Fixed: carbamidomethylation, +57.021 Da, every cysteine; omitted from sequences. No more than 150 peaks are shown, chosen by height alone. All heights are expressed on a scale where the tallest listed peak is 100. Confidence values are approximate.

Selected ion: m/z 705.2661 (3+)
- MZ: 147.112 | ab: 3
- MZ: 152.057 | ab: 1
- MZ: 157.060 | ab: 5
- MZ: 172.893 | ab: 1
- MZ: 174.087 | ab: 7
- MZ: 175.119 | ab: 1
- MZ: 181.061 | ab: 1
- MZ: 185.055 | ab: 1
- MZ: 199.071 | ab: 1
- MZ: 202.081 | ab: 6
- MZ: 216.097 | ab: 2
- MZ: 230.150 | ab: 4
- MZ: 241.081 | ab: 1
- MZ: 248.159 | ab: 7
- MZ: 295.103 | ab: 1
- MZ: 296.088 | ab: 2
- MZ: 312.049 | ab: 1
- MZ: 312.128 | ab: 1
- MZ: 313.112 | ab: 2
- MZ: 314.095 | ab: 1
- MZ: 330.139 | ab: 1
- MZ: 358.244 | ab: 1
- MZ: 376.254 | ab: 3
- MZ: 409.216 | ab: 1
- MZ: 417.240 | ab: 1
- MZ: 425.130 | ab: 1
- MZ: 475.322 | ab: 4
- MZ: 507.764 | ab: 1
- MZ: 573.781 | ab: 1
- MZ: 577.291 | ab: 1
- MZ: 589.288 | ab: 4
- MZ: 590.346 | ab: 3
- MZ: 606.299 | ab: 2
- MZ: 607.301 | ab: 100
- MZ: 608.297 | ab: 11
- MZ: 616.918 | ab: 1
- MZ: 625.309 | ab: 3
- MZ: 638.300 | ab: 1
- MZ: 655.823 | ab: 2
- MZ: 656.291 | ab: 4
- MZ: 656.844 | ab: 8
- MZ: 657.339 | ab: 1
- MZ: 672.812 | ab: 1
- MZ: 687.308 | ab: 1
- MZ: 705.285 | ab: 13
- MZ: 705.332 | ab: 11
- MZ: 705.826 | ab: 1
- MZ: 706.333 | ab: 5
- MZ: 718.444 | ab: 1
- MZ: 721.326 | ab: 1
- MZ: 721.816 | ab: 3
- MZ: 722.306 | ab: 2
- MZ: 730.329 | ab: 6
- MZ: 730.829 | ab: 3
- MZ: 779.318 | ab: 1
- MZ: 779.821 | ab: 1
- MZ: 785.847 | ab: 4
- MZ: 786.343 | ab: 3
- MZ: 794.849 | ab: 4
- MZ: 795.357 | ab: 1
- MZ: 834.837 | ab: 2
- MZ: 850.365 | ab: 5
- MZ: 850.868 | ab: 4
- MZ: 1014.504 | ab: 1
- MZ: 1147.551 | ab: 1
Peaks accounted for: 147.11 (y1), 248.16 (y2), 376.25 (y3), 475.32 (y4), 590.35 (y5), 718.44 (y6), 417.24 (y7++), 202.08 (b2), 330.14 (b3), 230.15 (y2-H2O), 358.24 (y3-H2O), 573.78 (y10-H3PO4++), 638.30 (y11-H3PO4++), 779.32 (y13-H3PO4++), 185.06 (b2-NH3), 312.13 (b3-H2O), 313.11 (b3-NH3), 174.09 (a2), 779.82 (y13-H3PO4++ M+1)
Best candidate: NSQEDS[+79.9663]EDS[+79.9663]EDKDVKTK [0.99]
Calculated monoisotopic mass: 2112.7773 Da
Precursor mass error: -0.4 ppm
Cleavages seen: 9 of 16
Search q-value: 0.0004

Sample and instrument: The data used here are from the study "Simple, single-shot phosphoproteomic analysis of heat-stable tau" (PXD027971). Species in the dataset: Macaca mulatta and Rattus norvegicus. Sample details: material: dorsolateral prefrontal cortex; time: 7 years of age; age group: young; extract: heat-stable fraction, TiO2 phosphopeptide enrichment. The digestion used trypsin. Instrument for these spectra: Q Exactive.